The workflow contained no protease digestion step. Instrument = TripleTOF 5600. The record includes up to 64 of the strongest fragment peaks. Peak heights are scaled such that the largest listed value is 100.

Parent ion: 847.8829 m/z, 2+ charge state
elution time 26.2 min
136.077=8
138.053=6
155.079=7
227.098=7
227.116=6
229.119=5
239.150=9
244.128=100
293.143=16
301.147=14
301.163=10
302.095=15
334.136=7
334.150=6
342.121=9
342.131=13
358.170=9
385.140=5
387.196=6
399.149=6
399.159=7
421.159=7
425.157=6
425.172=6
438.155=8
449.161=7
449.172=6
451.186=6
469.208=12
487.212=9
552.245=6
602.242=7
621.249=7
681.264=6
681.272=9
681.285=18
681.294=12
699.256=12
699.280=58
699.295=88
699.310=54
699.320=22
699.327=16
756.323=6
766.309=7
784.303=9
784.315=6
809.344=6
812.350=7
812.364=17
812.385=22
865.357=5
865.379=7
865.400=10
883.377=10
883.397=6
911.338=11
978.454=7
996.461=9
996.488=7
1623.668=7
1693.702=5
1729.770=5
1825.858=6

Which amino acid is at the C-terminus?
That is glutamine (Q).

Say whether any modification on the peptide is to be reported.
No, there is none to report.

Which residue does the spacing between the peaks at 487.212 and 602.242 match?
The residue mass of aspartate (D) is 115.027, which matches the gap of 115.030.

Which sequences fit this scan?
YATDEGFVIPDEGGPQ
Posterior probability: 0.99

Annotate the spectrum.
136.077 is imm(Y); 155.079 is int. GP; 244.128 is y2; 301.147 is y3; 302.095 is int. DEG; 334.136 is int. EGF; 358.170 is y4; 399.149 is int. PDEG; 449.161 is int. DEGF; 451.186 is b4; 469.208 is y5-H2O; 487.212 is y5; 602.242 is y6; 681.285 is y7-H2O; 699.295 is y7; 766.309 is b7-H2O; 784.315 is b7; 812.385 is y8; 865.379 is b8-H2O; 883.377 is b8; 978.454 is b9-H2O; 996.461 is b9

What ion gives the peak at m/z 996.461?
At m/z 996.461 the ion is b9, which denotes the first 9 residues (YATDEGFVI), charge 1+.

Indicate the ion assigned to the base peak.
The ion y2 gives the peak at m/z 244.128; it corresponds to the last 2 residues (PQ), charge 1+.